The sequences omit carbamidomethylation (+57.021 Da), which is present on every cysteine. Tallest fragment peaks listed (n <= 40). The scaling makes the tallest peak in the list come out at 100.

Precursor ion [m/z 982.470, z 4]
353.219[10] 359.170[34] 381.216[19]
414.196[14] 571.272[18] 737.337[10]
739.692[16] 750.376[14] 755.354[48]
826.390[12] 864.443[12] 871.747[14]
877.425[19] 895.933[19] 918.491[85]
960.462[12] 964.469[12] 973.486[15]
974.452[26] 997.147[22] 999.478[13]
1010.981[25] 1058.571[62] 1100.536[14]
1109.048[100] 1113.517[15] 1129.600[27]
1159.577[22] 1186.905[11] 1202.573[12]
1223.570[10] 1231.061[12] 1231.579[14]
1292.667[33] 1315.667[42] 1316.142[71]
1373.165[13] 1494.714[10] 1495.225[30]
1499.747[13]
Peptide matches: {"[Acetyl]-AAPSPVSSEAPFNPSQTPVTEGFSPTVHSNPETFKDK": "90%"}
Modifications: acetylation on the N-terminus | Chemical formula: C174H260N44O60 | Theoretical neutral mass: 3925.8646 Da | Protein match: HIG1 domain family member 2A (Higd2a, G3H195) | Taxon: Cricetulus griseus | Neutral mass: 3925.851 Da | Residues the ladder does not order: A1-S4, P5-A10, F12-N13, P14-Q16, P18-V19, G22-S24, P25-V27, H28-N30, P31-K37
Peak annotations: 864.443 (y7+), 1202.573 (y10+), 1499.747 (y13+), 750.376 (y13++), 895.933 (y16++), 960.462 (y17++), 1010.981 (y18++), 1109.048 (y20++), 739.692 (y20+++), 1159.577 (y21++), 877.425 (y24+++), 964.469 (y26+++), 1494.714 (y27++), 1186.905 (y33+++), 1100.536 (y20-NH3++), 359.170 (PFN internal), 414.196 (PSQT internal), 571.272 (PVSSEA internal), 1495.225 (y27++ 13C)

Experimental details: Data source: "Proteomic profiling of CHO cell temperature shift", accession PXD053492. Biological source: Cricetulus griseus. Experimental condition: strain: CHO-K1 (monoclonal antibody producing); material: cells; medium: SFM-II; treatment: 37 °C (no shift). Protease for the digest: trypsin. Precursors were fragmented using HCD; instrument: Orbitrap Eclipse.